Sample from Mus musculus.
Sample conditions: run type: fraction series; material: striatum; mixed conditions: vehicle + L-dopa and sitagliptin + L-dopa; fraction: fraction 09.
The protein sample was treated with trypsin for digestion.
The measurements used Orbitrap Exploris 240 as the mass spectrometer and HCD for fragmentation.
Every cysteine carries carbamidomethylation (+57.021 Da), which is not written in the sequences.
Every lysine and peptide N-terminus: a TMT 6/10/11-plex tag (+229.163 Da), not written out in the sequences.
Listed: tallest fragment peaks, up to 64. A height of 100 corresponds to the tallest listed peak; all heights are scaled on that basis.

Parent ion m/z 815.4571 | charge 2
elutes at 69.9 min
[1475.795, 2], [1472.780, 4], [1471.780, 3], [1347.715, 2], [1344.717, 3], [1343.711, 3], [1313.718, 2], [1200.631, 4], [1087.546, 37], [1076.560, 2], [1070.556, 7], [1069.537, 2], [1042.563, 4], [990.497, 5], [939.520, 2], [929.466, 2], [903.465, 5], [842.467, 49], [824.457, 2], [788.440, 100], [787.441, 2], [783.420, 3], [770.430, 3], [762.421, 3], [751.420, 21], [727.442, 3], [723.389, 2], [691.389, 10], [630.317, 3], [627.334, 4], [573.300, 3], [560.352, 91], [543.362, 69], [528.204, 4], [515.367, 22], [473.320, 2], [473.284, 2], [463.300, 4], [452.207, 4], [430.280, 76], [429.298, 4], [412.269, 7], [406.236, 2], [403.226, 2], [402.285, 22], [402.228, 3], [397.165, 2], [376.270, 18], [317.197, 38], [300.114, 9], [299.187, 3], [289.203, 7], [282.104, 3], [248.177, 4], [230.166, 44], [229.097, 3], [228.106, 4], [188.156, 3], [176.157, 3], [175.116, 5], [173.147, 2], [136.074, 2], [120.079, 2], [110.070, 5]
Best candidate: SLLPSDPMPSK
Certainty: very high
Mods: only the fixed ones
Elemental formula: C67[13C]8H126N14[15N]2O21S
Theoretical neutral mass: 1628.9213 Da
Mass error: -13.3 ppm
Explained intensity: 85%
Bonds covered: 10 of 10
Annotated peaks: 229.10 (int PM); 230.17 (intact tag); 282.10 (int PSD-18); 289.20 (a1); 300.11 (int PSD); 317.20 (b1); 376.27 (y1); 397.17 (int PSDP); 402.29 (a2); 412.27 (b2-18); 430.28 (b2); 463.30 (y2); 515.37 (a3); 528.20 (int PSDPM); 543.36 (b3); 560.35 (y3); 691.39 (y4); 727.44 (b5); 770.43 (y5-18); 788.44 (y5); 824.46 (b6-18); 842.47 (b6); 903.47 (y6); 939.52 (b7); 990.50 (y7); 1042.56 (a8); 1069.54 (y8-18); 1070.56 (b8); 1087.55 (y8); 1200.63 (y9); 1313.72 (y10)